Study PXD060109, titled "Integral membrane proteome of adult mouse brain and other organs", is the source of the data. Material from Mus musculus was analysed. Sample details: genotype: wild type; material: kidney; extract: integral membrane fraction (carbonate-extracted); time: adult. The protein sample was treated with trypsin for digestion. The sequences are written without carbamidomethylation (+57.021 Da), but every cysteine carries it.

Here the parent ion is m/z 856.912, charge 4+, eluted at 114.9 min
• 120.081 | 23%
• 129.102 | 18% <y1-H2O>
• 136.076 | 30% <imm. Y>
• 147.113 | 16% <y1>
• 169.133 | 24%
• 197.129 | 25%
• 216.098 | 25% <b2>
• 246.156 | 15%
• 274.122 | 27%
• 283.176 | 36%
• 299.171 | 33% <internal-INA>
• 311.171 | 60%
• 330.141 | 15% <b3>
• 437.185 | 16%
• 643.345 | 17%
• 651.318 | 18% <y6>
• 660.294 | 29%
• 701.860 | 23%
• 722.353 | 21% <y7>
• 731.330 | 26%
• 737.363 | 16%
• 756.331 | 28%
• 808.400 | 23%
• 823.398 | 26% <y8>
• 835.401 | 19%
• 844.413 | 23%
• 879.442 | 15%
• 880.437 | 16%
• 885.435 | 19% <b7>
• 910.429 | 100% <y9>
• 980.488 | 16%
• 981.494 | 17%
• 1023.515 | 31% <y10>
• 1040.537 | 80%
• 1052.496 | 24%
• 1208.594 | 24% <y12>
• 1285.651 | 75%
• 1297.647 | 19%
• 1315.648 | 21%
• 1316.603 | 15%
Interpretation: TNNWVNRPPTLM(ox)EQYNEINAISTACSSGLK - 90%
PTMs: oxidation on M12
Theoretical neutral mass: 3423.6187 Da
Explained intensity: 34%
Bonds covered: 10 of 29
Protein match: Aminopeptidase N (Anpep, P97449)
Protein positions: 736-765
Measured neutral mass: 3423.619 Da
Order not fixed by the main ion series: T1-N2, W4-R7, P8-I18, N19-A20, C25-L29